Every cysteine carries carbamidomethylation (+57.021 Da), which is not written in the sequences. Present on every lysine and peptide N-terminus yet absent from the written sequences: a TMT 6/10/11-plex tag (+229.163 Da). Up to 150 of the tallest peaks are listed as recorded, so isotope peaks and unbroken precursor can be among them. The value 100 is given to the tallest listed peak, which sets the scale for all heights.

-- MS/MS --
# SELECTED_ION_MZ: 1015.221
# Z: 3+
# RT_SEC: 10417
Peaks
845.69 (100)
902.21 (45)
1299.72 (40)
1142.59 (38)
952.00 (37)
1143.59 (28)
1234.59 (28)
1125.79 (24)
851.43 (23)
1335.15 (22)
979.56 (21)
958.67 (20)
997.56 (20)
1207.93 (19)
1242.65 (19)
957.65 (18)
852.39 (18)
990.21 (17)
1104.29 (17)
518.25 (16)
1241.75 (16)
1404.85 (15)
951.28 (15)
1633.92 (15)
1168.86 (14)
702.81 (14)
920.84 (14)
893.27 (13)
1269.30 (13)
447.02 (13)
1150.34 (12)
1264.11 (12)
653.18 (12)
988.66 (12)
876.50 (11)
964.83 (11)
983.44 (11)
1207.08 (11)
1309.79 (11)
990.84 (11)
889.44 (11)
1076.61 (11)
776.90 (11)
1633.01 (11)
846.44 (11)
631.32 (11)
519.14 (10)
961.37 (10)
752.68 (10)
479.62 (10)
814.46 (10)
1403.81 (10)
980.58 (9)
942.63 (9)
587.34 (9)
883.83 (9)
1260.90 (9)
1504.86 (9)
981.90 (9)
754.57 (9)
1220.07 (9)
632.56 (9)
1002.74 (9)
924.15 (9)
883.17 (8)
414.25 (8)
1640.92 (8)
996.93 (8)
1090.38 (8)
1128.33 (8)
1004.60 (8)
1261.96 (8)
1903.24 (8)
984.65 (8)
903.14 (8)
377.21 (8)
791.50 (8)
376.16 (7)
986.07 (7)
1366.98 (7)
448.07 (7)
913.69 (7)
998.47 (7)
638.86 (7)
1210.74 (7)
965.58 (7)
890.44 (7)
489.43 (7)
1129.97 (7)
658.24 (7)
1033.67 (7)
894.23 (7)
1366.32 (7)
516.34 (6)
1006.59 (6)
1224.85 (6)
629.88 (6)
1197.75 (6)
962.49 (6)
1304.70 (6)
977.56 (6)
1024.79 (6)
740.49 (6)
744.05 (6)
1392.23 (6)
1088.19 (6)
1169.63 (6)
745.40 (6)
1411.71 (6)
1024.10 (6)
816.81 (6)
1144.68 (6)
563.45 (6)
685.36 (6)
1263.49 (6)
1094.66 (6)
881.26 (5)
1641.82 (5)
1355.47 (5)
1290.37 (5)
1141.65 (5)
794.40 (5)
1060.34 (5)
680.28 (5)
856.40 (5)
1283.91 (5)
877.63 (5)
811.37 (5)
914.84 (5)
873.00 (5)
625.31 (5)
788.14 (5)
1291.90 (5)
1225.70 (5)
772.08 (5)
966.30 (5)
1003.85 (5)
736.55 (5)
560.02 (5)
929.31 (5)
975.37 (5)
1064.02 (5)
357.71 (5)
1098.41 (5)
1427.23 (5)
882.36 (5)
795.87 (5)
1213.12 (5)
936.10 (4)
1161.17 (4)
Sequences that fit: {"ALPFSLVSM(+15.99)LVTQGLVYQGYLAANSR": "very strong, 99%"}
Molecular formula: C136[13C]4H224N33[15N]O39S; Matched intensity: 35%; Source protein: OCIA domain-containing protein 2 (OCIAD2, Q56VL3); Position in protein: 55-80; Species: Homo sapiens; Measured neutral mass: 3042.641 Da; Order not shown by the fragments: A1-L2, P3-S5, L6-V7, S8-L10, N24-R26
What each peak is: 376.16 (y_3), 414.25 (b_2), 518.25 (y_5), 631.32 (y_6), 745.40 (b_5), 794.40 (y_7), 845.69 (b_14++), 851.43 (y_8), 893.27 (b_15-H2O++), 902.21 (b_15++), 942.63 (b_16-H2O++), 952.00 (b_16++), 957.65 (b_7), 979.56 (y_9), 980.58 (y_9 13C), 1125.79 (b_19++), 1142.59 (y_10), 1143.59 (y_10 13C), 1150.34 (y_21++), 1207.08 (b_20++), 1241.75 (y_11), 1299.72 (b_22++), 1304.70 (b_10), 1403.81 (b_11), 1411.71 (y_13), 1504.86 (b_12), 1633.01 (b_13), 1640.92 (y_15), 1641.82 (y_15 13C)

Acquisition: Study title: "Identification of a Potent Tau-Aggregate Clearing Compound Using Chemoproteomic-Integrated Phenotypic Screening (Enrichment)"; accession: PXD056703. Organism of origin: Homo sapiens. Live SH-SY5Y cells treated with probe (5 µM) ± competitor (25 µM) 30 min; lysis, CuAAC click to biotin-azide, MeOH/CHCl3 precipitation, reduction/alkylation, streptavidin enrichment, on-bead trypsin digestion, TMT labelling, fractionation; Orbitrap Fusion Lumos. Proteins were digested with trypsin. The peptide ions were fragmented by CID; the mass spectrometer was Orbitrap Fusion Lumos. Fragment m/z values are accurate only to about 0.5.